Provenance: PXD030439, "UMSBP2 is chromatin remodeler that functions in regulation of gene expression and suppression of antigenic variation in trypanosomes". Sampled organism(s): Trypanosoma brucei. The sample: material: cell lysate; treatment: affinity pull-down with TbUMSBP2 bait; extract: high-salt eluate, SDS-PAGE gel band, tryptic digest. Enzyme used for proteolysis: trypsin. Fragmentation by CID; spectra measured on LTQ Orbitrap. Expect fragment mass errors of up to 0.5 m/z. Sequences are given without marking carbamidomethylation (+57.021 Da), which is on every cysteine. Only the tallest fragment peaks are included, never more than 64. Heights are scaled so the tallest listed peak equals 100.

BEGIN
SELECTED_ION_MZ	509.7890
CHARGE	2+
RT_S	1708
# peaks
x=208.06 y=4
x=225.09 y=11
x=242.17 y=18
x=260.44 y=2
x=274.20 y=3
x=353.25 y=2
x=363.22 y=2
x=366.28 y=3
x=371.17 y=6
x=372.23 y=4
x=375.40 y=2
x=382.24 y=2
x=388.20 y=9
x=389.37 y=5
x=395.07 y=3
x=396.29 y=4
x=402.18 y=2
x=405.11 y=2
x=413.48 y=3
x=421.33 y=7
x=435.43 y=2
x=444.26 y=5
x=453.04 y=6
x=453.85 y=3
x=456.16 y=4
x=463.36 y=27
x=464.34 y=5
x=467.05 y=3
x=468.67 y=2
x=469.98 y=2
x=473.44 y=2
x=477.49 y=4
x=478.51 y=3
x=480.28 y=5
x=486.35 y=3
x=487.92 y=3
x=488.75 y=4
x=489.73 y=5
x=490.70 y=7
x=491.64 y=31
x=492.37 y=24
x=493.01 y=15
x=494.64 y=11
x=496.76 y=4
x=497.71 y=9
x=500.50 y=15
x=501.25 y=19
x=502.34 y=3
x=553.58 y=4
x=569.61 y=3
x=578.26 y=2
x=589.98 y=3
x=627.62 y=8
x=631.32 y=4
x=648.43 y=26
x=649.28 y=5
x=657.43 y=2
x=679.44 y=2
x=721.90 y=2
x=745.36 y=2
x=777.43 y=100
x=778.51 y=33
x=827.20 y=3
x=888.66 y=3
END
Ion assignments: 225.09 [b2-NH3] | 242.17 [b2] | 274.20 [y2] | 353.25 [b3-H2O] | 388.20 [y3] | 648.43 [y5] | 649.28 [y5 13C] | 745.36 [b6] | 777.43 [y6] | 778.51 [y6 13C]
Proposed sequence: LQEFINVR (secure, 99%)
Mods: none | Molecular formula: C46H75N13O13 | Error: +2.7 ppm | From protein: Uncharacterized protein (Tb11.01.4370, Q382S8) | Residues: 243-250 | Observed mass: 1017.563 Da | Residues whose order the peaks leave open: L1-Q2, F4-I5, V7-R8